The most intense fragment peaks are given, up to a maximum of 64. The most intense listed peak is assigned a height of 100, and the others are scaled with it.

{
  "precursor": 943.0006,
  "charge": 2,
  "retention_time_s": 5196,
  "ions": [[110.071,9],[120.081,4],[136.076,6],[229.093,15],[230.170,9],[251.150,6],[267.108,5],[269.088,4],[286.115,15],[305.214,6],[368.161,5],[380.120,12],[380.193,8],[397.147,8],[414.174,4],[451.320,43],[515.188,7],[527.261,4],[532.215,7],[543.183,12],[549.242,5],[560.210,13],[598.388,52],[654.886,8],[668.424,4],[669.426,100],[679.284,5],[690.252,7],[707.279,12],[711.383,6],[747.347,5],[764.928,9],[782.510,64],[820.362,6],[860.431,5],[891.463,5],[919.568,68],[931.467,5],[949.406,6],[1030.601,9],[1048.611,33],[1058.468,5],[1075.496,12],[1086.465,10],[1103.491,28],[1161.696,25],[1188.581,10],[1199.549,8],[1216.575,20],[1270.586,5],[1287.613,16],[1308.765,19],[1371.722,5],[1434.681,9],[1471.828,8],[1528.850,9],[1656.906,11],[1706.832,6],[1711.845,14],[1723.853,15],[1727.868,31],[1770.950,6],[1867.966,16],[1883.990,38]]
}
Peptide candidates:
1) NNGAGYFLEHLAFK[+304.2071]	99%
Molecular formula: C82[13C]7H130N20[15N]2O23 | Theoretical neutral mass: 1883.9855 Da | Precursor error: +0.6 ppm | Matched intensity: 76% | Source protein: Cytochrome b-c1 complex subunit 1, mitochondrial (Uqcrc1, Q68FY0) | Position in protein: 86-99 | Protein's organism: Rattus norvegicus
Fragment annotation:
| m/z | ion |
|---|---|
| 451.32 | y(1) |
| 598.39 | y(2) |
| 669.43 | y(3) |
| 782.51 | y(4) |
| 919.57 | y(5) |
| 1048.61 | y(6) |
| 1161.70 | y(7) |
| 1308.77 | y(8) |
| 654.89 | y(8)(2+) |
| 1471.83 | y(9) |
| 1528.85 | y(10) |
| 764.93 | y(10)(2+) |
| 1656.91 | y(12) |
| 1770.95 | y(13) |
| 229.09 | b(2) |
| 286.12 | b(3) |
| 414.17 | b(5) |
| 1103.49 | b(10) |
| 1216.58 | b(11) |
| 1287.61 | b(12) |
| 1434.68 | b(13) |
| 1030.60 | y(6)-H2O |
| 269.09 | b(3)-NH3 |
| 397.15 | b(5)-NH3 |
| 560.21 | b(6)-NH3 |
| 707.28 | b(7)-NH3 |
| 820.36 | b(8)-NH3 |
| 949.41 | b(9)-NH3 |
| 1086.47 | b(10)-NH3 |
| 1199.55 | b(11)-NH3 |
| 1270.59 | b(12)-NH3 |
| 1075.50 | a(10) |
| 1188.58 | a(11) |
| 251.15 | internal-HL |
| 267.11 | internal-EH |
| 368.16 | internal-GYF |
| 380.19 | internal-LEH |
| 527.26 | internal-FLEH |
| 110.07 | Imm-H |
| 120.08 | Imm-F |
| 136.08 | Imm-Y |
| 305.21 | tag ion |

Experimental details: The sample was obtained from Rattus norvegicus. Protease used: trypsin. Measured on Q Exactive HF.